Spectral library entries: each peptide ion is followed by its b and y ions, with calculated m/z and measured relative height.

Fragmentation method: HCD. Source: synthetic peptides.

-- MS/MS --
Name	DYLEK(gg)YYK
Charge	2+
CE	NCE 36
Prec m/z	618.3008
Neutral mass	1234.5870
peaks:
147.113|470 [y1] 279.098|969 [b2]
310.176|509 [y2] 392.182|110 [b3]
473.239|709 [y3] 479.256|50 [y6^2]
521.224|40 [b4] 715.377|739 [y4]
844.420|999 [y5] 957.504|989 [y6]
1120.567|20 [y7]

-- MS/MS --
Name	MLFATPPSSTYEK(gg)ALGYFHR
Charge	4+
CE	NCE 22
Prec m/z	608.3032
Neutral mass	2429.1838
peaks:
245.132|460 [b2] 392.200|110 [b3]
396.711|20 [y6^2] 459.246|30 [y3]
463.237|70 [b4] 466.570|20 [y10^3]
529.263|20 [y12^3] 564.285|90 [b5]
617.820|30 [y9^2] 622.310|30 [y4]
622.976|999 [y15^3] 656.659|330 [y16^3]
679.331|120 [y5] 680.338|100 [y17^3]
699.352|440 [y10^2] 729.360|290 [y18^3]
749.875|60 [y11^2] 767.055|50 [y19^3]
792.415|110 [y6] 793.392|90 [y12^2]
836.908|110 [y13^2] 885.434|220 [y14^2]
933.960|360 [y15^2] 984.484|70 [y16^2]
1020.003|40 [y17^2]

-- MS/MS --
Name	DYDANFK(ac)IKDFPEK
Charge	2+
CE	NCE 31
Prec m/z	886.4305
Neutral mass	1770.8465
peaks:
147.113|250 [y1] 276.155|120 [y2]
279.098|420 [b2] 373.208|999 [y3]
394.124|719 [b3] 465.162|180 [b4]
520.277|689 [y4] 523.798|40 [y8^2]
579.205|100 [b5] 597.332|100 [y9^2]
635.304|260 [y5] 654.353|120 [y10^2]
689.872|180 [y11^2] 726.273|190 [b6]
747.385|130 [y12^2] 763.398|460 [y6]
828.917|50 [y13^2] 876.483|350 [y7]
896.378|100 [b7] 1009.463|30 [b8]
1046.588|310 [y8] 1193.656|230 [y9]
1252.584|180 [b10] 1307.699|150 [y10]
1378.737|80 [y11] 1399.653|90 [b11]
1493.763|50 [y12] 1625.748|10 [b13]

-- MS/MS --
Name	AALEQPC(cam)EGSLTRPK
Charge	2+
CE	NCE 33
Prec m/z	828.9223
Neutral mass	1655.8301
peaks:
143.081|30 [b2] 147.113|30 [y1]
244.166|70 [y2] 256.166|150 [b3]
385.208|140 [b4] 400.267|20 [y3]
501.314|30 [y4] 513.267|30 [b5]
524.266|20 [y9^2] 572.793|230 [y10^2]
636.822|30 [y11^2] 701.343|30 [y12^2]
757.885|20 [y13^2] 758.452|90 [y7]
793.404|50 [y14^2] 887.495|40 [y8]
1047.525|60 [y9] 1144.578|999 [y10]
1272.636|110 [y11] 1401.679|40 [y12]

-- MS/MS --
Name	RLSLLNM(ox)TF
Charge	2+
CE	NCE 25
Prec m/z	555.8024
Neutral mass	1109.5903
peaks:
166.086|480 [y1] 267.134|669 [y2]
270.192|80 [b2] 292.200|20 [b5^2]
349.221|130 [b6^2] 357.224|80 [b3]
414.169|120 [y3] 422.739|979 [b7^2]
470.309|270 [b4] 473.263|410 [b8^2]
528.212|150 [y4] 583.393|859 [b5]
641.296|40 [y5] 697.436|919 [b6]
754.380|20 [y6] 844.471|999 [b7]
945.519|519 [b8]

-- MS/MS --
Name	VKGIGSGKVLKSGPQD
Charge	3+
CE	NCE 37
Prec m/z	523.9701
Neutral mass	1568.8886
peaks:
134.045|230 [y1] 228.171|360 [b2]
262.103|110 [y2] 285.192|110 [b3]
359.156|569 [y3] 364.227|100 [b8^2]
398.276|80 [b4] 413.761|40 [b9^2]
416.178|210 [y4] 455.298|30 [b5]
470.303|30 [b10^2] 486.280|50 [y9^2]
503.210|240 [y5] 514.790|50 [y10^2]
542.330|220 [b6] 558.306|70 [y11^2]
586.817|350 [y12^2] 599.351|340 [b7]
606.377|30 [b13^2] 631.305|539 [y6]
643.359|110 [y13^2] 671.870|999 [y14^2]
735.917|390 [y15^2] 744.389|669 [y7]
843.457|360 [y8] 939.599|10 [b10]
971.552|50 [y9] 1028.573|90 [y10]
1115.605|30 [y11] 1172.627|120 [y12]

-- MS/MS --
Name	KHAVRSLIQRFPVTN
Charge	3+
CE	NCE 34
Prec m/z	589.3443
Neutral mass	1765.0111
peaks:
133.061|420 [y1] 234.108|300 [y2]
266.161|90 [b2] 337.198|20 [b3]
396.746|20 [b7^2] 430.230|60 [y4]
436.267|40 [b4] 453.288|30 [b8^2]
517.317|20 [b9^2] 577.298|30 [y5]
595.367|60 [b10^2] 665.883|30 [y11^2]
668.902|30 [b11^2] 715.417|140 [y12^2]
717.428|40 [b12^2] 733.399|40 [y6]
750.936|999 [y13^2] 766.962|160 [b13^2]
792.484|20 [b7] 817.486|60 [b14^2]
819.465|849 [y14^2] 861.458|50 [y7]
974.542|30 [y8] 1174.658|20 [y10]

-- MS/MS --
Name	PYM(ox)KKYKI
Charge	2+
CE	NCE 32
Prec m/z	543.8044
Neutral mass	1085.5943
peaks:
132.102|110 [y1] 260.197|400 [y2]
261.123|470 [b2] 340.229|60 [y5^2]
408.159|170 [b3] 413.746|80 [y6^2]
423.260|150 [y3] 478.257|999 [b7^2]
495.278|410 [y7^2] 536.254|110 [b4]
551.355|200 [y4] 664.349|120 [b5]
679.450|260 [y5] 826.486|450 [y6]
989.549|370 [y7]

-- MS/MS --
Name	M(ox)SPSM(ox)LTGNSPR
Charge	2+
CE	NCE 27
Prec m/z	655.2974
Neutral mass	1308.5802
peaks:
235.075|170 [b2] 272.172|50 [y2]
332.127|30 [b3] 359.204|50 [y3]
419.159|20 [b4] 446.221|10 [y8^2]
473.247|20 [y4] 530.268|130 [y5]
538.264|999 [y10^2] 566.195|20 [b5]
581.780|50 [y11^2] 631.316|190 [y6]
679.279|30 [b6] 744.400|110 [y7]
780.327|10 [b7] 891.435|60 [y8]
978.467|60 [y9] 1038.423|10 [b10]
1075.520|320 [y10] 1162.552|30 [y11]

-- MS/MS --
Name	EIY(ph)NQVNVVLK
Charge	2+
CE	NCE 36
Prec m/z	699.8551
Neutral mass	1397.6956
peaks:
147.113|839 [y1] 243.134|160 [b2]
260.197|999 [y2] 359.265|769 [y3]
458.334|380 [y4] 572.377|879 [y5]
600.207|100 [b4] 671.445|689 [y6]
728.265|40 [b5] 799.504|250 [y7]
827.333|40 [b6] 913.547|270 [y8]
1156.576|370 [y9]